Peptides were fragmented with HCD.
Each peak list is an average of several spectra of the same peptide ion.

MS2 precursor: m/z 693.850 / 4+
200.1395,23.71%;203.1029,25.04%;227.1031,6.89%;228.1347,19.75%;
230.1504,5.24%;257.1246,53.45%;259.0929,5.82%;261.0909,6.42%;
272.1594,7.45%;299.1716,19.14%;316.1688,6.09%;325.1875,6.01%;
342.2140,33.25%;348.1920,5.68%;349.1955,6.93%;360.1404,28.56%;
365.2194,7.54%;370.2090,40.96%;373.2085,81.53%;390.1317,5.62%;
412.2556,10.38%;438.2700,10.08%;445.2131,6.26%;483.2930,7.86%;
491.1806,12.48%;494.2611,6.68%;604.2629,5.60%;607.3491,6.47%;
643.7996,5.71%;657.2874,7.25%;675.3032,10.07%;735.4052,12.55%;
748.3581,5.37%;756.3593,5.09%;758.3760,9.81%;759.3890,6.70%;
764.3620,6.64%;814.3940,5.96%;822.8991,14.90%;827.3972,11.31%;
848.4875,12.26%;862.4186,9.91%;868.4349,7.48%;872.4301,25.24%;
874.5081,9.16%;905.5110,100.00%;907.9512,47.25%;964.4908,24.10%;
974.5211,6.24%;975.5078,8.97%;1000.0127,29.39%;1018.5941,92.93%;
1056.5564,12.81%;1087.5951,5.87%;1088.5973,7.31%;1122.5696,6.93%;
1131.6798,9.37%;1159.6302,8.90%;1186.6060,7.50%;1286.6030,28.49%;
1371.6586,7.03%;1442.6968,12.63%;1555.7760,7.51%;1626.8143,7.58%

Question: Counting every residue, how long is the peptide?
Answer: 24 amino acid residues.

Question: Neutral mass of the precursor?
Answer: Evaluating 4 × (m/z − 1.00728) gives 2771.371 Da.

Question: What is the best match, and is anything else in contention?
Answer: AVTEEMLAIAVETKPHFC(cam)C(cam)LVPEK
ID confidence: 99%

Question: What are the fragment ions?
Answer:
  373.2085 y(3)
  907.9512 y(15)++
  1000.0127 y(17)++
  360.1404 int TEE
  1286.6030 y(10)
  872.4301 y(14)++
  964.4908 y(16)++
  822.8991 y(13)++
  1056.5564 y(18)++
  491.1806 int TEEM
  827.3972 b(8)-H2O
  758.3760 y(12)++
  1186.6060 y(20)++
  272.1594 b(3)
  445.2131 int EMLA
  316.1688 int MLA
  814.3940 y(13)-NH3++
  643.7996 y(10)++
  390.1317 int EEM
  756.3593 b(7)-H2O

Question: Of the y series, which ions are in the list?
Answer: y3, y10, y12, y13, y14, y15, y16, y17, y18 and y20.